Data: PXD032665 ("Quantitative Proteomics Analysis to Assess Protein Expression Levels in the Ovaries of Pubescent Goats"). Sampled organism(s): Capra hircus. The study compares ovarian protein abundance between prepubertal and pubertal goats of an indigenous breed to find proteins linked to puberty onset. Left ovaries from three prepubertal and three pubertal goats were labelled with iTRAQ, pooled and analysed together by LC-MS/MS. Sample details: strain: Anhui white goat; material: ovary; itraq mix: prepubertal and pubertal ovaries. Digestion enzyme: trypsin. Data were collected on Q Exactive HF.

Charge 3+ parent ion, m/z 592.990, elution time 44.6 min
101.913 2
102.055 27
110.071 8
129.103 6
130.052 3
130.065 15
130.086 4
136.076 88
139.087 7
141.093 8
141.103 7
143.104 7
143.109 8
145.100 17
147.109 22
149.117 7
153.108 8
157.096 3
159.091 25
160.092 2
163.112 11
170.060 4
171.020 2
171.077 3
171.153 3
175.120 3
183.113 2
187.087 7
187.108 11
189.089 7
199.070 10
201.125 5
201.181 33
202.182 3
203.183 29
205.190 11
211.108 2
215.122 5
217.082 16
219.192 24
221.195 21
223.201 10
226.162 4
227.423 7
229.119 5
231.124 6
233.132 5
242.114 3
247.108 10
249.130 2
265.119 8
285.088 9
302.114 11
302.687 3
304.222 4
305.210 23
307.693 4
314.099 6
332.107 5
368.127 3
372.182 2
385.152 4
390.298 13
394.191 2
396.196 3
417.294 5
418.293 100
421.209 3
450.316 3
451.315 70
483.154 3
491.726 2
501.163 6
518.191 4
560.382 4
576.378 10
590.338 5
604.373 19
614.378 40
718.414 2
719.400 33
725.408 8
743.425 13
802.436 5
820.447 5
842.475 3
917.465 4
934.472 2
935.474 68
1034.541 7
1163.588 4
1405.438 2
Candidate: (itraq8)-LWDTDVEYK(itraq8)
Estimated probability: 99%
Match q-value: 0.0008
Residues whose order the peaks leave open: none
Peak annotations:
- y1, 451.315
- y1^2, 226.162
- y2, 614.378
- y2^2, 307.693
- y3, 743.425
- b1, 418.293
- b2, 604.373
- b3, 719.400
- b4, 820.447
- b5, 935.474
- b6, 1034.541
- b7, 1163.588
- y3-H2O, 725.408
- b4-H2O, 802.436
- b5-H2O, 917.465
- a1, 390.298
- a2, 576.378
- DT-H2O internal, 199.070
- VE-CO internal, 201.125
- VE-H2O internal, 211.108
- DT internal, 217.082
- VE internal, 229.119
- WD internal, 302.114
- DTD-H2O internal, 314.099
- DTD internal, 332.107
- imm. E, 102.055
- imm. Y, 136.076
- imm. W, 159.091
- tag ion, 305.210